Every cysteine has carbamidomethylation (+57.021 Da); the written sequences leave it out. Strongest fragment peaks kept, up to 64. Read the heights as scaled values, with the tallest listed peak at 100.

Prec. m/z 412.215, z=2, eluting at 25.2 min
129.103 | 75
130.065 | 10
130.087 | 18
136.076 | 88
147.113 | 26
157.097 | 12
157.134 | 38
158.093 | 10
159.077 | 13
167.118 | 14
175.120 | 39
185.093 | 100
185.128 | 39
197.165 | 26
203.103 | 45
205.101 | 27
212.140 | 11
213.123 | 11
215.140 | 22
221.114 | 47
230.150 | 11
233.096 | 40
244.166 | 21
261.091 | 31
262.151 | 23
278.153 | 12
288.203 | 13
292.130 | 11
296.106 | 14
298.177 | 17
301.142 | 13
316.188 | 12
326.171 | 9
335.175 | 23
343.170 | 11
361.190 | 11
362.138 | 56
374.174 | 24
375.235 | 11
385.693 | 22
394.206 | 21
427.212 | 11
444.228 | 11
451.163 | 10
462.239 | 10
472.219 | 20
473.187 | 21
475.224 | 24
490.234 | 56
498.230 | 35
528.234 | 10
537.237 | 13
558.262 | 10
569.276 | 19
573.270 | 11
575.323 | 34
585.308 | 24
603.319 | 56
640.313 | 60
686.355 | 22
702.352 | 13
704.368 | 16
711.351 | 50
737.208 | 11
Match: KTMELTT (0.98)
Elemental formula: C34H62N8O13S; Calculated mass: 822.4157 Da; Explained intensity: 30%; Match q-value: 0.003; Source protein: Aquaporin-5 (AQP5, P55064); Protein positions: 258-264
Peak identities: y2-H2O = 203.10 | b2-H2O = 212.14 | b2-NH3 = 213.12 | y2 = 221.11 | b2 = 230.15 | y3-H2O = 316.19 | b3 = 361.19 | int(TME) = 362.14 | int(MEL) = 374.17 | a4 = 462.24 | b4-H2O = 472.22 | int(TMEL) = 475.22 | b4 = 490.23 | a5 = 575.32 | b5-H2O = 585.31 | b5 = 603.32 | b6-H2O = 686.36 | b6 = 704.37

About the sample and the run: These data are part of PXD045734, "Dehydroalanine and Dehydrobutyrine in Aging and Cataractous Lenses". The sample analysed here came from Homo sapiens. The study quantifies dehydroalanine and dehydrobutyrine modifications on human lens proteins as a function of donor age and age-related nuclear cataract. Lenses from donors of different age groups, with or without cataract, were dissected into regions and fractionated by solubility before label-free proteomics. Sample details: material: lens fiber cells; extract: urea-insoluble fraction. The digest was prepared with trypsin. Instrument: Q Exactive (fragmentation by HCD).